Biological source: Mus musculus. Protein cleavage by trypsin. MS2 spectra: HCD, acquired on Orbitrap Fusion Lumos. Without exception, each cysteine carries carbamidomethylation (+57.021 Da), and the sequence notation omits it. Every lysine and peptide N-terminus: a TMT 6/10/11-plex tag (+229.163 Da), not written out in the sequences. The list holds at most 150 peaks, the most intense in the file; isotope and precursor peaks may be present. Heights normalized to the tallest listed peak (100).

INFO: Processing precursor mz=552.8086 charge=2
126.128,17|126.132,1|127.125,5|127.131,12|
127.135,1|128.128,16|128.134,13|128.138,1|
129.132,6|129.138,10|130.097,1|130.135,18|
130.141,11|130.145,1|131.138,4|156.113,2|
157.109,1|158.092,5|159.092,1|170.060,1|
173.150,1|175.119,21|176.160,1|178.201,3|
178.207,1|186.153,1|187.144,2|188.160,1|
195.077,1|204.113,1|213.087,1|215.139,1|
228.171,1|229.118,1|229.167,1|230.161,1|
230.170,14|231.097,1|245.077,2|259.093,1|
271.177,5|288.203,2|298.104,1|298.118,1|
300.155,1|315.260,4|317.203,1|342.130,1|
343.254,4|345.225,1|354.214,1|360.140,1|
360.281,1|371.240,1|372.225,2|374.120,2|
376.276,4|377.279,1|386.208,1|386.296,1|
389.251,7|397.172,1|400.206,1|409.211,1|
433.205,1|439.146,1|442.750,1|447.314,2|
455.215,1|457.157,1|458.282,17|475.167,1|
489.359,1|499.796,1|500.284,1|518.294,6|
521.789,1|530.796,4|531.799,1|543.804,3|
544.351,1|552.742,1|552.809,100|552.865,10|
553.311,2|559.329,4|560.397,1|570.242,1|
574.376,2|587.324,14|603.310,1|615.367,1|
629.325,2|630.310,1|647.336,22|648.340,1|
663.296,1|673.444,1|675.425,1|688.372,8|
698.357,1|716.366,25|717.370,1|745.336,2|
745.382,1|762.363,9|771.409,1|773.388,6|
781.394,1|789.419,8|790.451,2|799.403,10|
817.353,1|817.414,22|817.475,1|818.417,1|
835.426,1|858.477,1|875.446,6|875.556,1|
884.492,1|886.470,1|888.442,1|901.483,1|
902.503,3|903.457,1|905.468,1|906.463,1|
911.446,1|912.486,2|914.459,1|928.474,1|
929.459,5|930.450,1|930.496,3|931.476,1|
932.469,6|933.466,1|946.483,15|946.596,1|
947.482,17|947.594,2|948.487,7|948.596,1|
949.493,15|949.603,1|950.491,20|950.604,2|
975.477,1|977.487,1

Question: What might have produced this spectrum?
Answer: LDEETLR
How sure: very high
Alternative assignments: n/a

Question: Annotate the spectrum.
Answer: y1 at 175.119 | y2 at 288.203 | y3 at 389.251 | y4 at 518.294 | y5 at 647.336 | y6 at 762.363 | b1 at 343.254 | b2 at 458.282 | b3 at 587.324 | b4 at 716.366 | b5 at 817.414 | b6 at 930.496 | y1-H2O at 157.109 | y1-NH3 at 158.092 | y2-NH3 at 271.177 | y3-H2O at 371.240 | y3-NH3 at 372.225 | y4-H2O at 500.284 | y5-H2O at 629.325 | y5-NH3 at 630.310 | y6-NH3 at 745.336 | b4-H2O at 698.357 | b5-H2O at 799.403 | b6-H2O at 912.486 | a1 at 315.260 | a3 at 559.329 | a4 at 688.372 | a5 at 789.419 | a6 at 902.503 | p-H2O++ at 543.804 | p++ at 552.809 | int(TL-CO) at 187.144 | int(ET-H2O) at 213.087 | int(TL) at 215.139 | int(ET) at 231.097 | int(DE) at 245.077 | int(EE) at 259.093 | int(EET-H2O) at 342.130 | int(EET) at 360.140 | int(DEE) at 374.120 | int(DEET) at 475.167 | whole tag at 230.170 | tag reporter at 126.128 | tag reporter at 126.132 | tag reporter at 127.125 | tag reporter at 127.131 | tag reporter at 127.135 | tag reporter at 128.128 | tag reporter at 128.134 | tag reporter at 128.138 | tag reporter at 129.132 | tag reporter at 129.138 | tag reporter at 130.135 | tag reporter at 130.141 | tag reporter at 130.145 | tag reporter at 131.138 | p++ isotope at 553.311 | y5 isotope at 648.340 | b4 isotope at 717.370 | b5 isotope at 818.417

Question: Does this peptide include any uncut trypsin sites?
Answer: No.